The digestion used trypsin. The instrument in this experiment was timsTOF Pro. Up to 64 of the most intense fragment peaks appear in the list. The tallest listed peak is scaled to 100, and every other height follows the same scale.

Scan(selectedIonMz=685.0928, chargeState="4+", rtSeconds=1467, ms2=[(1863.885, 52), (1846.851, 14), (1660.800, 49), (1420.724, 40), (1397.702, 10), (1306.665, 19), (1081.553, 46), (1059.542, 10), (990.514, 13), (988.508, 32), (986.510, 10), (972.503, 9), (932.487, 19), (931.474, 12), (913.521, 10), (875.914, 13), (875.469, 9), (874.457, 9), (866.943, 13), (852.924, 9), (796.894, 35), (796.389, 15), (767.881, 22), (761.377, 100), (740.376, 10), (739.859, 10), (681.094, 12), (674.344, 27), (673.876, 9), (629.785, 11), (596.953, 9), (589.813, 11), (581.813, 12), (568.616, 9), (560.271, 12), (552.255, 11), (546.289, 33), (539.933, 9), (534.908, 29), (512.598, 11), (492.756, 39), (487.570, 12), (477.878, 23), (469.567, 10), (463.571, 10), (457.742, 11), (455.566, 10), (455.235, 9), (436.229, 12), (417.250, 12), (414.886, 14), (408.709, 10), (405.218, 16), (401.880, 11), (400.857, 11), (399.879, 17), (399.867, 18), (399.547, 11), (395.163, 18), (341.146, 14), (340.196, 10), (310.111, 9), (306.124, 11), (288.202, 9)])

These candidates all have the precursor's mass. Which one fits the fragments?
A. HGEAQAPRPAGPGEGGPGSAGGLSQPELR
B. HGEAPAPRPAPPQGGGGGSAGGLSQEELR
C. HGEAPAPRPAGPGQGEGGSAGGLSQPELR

B, namely HGEAPAPRPAPPQGGGGGSAGGLSQEELR. The number of matched b and y ions is 3 for A, 22 for B and 5 for C.

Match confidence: firm, 99%
Annotation:
- 288.202: y2
- 417.250: y3
- 546.289: y4
- 674.344: y5
- 761.377: y6
- 874.457: y7
- 931.474: y8
- 988.508: y9
- 1059.542: y10
- 395.163: b4
- 408.709: b8(2+)
- 492.756: b10(2+)
- 1081.553: b11
- 589.813: b12(2+)
- 1306.665: b13
- 436.229: b13(3+)
- 455.235: b14(3+)
- 1420.724: b15
- 767.881: b17(2+)
- 796.389: b18(2+)
- 560.271: b19(3+)
- 1863.885: b22
- 306.124: b3-18
- 1660.800: b19-18
- 1846.851: b22-17
- 455.566: b14(3+) iso1